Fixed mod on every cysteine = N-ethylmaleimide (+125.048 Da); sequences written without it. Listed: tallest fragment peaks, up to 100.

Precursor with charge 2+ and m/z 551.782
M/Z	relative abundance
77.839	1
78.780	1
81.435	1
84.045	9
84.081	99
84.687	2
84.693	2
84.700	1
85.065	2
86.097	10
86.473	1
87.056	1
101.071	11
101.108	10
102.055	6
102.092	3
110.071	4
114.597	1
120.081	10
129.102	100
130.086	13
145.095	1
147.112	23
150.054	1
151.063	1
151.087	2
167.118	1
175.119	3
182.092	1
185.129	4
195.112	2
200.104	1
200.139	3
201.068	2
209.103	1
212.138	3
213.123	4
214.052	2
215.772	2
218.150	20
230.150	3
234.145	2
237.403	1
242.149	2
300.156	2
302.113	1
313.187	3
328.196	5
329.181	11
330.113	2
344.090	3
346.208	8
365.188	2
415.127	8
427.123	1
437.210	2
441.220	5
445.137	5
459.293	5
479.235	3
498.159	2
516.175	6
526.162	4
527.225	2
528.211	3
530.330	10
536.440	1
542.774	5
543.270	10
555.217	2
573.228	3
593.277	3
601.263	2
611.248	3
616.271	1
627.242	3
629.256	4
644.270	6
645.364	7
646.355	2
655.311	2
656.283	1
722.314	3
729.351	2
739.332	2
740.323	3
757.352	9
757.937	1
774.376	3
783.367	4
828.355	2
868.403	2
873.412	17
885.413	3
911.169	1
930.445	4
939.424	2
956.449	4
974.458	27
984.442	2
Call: KTCDALQAK
Reliability: 0.99
Elemental formula: C46H79N13O16S; Bonds covered: 7 of 8; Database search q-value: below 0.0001; Protein match: proton-translocating NAD(P)(+) transhydrogenase (Nnt, A0A8I6A0P0); Location: 1126-1134; Species: Rattus norvegicus; Stretches of unproven order: C3-D4
What each peak is:
84.05: Q-NH3 immonium
84.08: K-NH3 immonium
86.10: L/I immonium
101.07: Q immonium
101.11: a1
129.10: y1-H2O
130.09: y1-NH3
147.11: y1
200.14: y2-H2O
212.14: b2-H2O
213.12: b2-NH3
218.15: y2
230.15: b2
300.16: int. DAL
313.19: int. ALQ
328.20: y3-H2O
329.18: y3-NH3
346.21: y3
415.13: int. CDA
437.21: y7²⁺
445.14: int. TCD
459.29: y4
516.18: int. TCDA
528.21: int. CDAL
530.33: y5
542.77: prec-H2O²⁺
543.27: prec-NH3²⁺
555.22: b4-H2O
573.23: b4
616.27: a5
627.24: b5-NH3
644.27: b5
740.32: b6-NH3
757.35: b6
873.41: y7
885.41: b7
939.42: b8-NH3
956.45: b8
974.46: y8

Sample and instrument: The material is from Rattus norvegicus. Experimental condition: material: cardiac mitochondria; treatment: ex vivo ischemia-reperfusion; medium: hyperglycemic Krebs-Henseleit buffer. Enzyme used for proteolysis: trypsin. Instrument for these spectra: Q Exactive HF.